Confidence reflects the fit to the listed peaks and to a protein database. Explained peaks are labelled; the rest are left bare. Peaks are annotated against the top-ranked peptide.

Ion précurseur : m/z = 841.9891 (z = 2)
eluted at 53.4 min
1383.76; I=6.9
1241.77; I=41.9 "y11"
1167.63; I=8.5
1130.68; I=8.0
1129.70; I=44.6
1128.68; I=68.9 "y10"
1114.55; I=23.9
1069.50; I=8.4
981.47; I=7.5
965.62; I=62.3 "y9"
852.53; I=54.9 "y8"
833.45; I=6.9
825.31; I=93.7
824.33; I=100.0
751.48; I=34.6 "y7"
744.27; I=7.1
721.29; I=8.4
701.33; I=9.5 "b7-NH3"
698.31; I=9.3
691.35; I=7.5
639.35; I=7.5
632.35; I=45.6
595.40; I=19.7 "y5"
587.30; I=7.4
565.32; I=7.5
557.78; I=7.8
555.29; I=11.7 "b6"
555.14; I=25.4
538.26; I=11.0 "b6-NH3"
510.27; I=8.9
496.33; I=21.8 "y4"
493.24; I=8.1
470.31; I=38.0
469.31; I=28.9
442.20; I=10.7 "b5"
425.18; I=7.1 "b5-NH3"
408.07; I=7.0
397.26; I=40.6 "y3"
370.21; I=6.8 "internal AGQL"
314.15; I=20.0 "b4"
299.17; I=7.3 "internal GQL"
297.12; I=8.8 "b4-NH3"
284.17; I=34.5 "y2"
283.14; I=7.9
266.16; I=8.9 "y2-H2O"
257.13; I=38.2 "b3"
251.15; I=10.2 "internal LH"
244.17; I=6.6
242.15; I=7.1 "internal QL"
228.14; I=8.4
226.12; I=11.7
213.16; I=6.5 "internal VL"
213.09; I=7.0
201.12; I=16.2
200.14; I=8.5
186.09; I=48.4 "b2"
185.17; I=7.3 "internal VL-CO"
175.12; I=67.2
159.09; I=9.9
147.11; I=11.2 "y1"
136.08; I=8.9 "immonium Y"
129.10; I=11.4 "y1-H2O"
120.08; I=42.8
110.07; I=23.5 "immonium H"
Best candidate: ANAGQLYLTGVVVLHK
Confidence: 99%
Other candidates: none
Mods: none; Elemental formula: C77H127N21O21; Precursor mass error: +7.2 ppm; Share of listed intensity explained: 48%; Cleavages seen: 13 of 15; Protein: U4/U6 small nuclear ribonucleoprotein Prp3 (PRPF3, O43395); Residues: 562-577; Organism: Homo sapiens; Neutral mass: 1681.964 Da; Stretches of unproven order: A1-N2, G10-V11

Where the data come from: Sample organism: Homo sapiens. The technique used to fragment the peptides was HCD.